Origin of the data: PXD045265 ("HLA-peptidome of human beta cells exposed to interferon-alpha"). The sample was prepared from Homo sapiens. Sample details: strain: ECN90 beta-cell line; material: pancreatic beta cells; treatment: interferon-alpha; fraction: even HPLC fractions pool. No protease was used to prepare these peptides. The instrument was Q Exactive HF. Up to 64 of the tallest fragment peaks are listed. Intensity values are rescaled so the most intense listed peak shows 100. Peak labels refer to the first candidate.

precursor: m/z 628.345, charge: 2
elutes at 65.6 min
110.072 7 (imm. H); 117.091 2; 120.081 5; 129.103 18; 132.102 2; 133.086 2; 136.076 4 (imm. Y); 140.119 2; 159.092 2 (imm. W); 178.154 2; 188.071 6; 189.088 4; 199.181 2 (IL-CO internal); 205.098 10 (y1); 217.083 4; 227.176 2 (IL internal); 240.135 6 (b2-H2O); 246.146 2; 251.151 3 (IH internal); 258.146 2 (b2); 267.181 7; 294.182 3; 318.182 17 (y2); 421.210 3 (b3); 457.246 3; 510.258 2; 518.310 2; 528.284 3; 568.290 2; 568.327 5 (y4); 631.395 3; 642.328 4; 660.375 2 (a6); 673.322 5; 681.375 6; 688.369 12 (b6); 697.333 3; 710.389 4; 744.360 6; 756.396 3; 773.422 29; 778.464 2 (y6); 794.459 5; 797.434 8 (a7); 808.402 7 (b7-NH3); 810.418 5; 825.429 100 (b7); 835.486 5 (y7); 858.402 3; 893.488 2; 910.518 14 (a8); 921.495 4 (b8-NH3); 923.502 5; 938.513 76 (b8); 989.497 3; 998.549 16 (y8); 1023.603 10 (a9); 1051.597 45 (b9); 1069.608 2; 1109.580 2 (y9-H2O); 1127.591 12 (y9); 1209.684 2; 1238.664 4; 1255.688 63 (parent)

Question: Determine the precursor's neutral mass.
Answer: Evaluating 2 × (m/z − 1.00728) gives 1254.675 Da.

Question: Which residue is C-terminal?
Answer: The residue is tryptophan (W).

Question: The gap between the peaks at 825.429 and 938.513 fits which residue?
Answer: The gap is 113.084, which matches leucine or isoleucine (L/I), residue mass 113.084.

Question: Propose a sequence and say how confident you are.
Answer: {"KEYGPIHILW": "99%"}

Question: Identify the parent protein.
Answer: Sorting nexin-7 (SNX7, Q9UNH6), residues 222 to 231.

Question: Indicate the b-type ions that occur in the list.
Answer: b2, b3, b6, b7, b8 and b9.